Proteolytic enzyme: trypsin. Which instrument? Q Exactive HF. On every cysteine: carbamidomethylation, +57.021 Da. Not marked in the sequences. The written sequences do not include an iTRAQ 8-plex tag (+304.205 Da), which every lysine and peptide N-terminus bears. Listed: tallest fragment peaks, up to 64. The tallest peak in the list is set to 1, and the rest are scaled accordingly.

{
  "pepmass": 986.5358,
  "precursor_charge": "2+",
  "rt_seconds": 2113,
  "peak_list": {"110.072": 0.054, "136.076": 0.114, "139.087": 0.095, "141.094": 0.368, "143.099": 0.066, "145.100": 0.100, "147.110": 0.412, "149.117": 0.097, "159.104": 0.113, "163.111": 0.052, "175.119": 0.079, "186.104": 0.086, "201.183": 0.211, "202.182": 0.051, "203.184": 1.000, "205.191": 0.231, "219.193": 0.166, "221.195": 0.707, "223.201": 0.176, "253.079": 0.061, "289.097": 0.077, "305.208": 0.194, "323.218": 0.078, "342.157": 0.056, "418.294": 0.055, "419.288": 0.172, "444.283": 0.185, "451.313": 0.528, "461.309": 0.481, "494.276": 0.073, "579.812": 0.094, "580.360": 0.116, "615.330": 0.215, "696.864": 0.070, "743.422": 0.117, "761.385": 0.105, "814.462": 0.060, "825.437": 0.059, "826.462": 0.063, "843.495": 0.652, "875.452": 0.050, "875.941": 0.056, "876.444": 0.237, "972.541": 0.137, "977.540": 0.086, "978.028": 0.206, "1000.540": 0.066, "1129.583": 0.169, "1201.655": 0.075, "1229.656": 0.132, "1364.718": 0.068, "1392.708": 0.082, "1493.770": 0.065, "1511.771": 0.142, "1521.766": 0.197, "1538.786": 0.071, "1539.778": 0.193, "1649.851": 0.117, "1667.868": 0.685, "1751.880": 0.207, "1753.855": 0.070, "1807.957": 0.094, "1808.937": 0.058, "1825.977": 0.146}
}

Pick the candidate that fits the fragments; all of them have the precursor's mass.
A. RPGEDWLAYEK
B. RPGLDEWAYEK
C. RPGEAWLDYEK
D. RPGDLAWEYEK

B, that is, RPGLDEWAYEK.

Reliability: high
Fragment assignments: immonium Y 136.076, y1 451.313, b1 461.309, b7 2+ 579.812, y2 580.360, b8 2+ 615.330, b9 2+ 696.864, y3 743.422, b10 2+ 761.385, y4 814.462, b5-NH3 826.462, b5 843.495, b6 972.541, prec-H2O 2+ 977.540, prec-NH3 2+ 978.028, y5 1000.540, y6 1129.583, a8 1201.655, b8 1229.656, a9 1364.718, b9 1392.708, y10-H2O 1493.770, y10 1511.771, b10 1521.766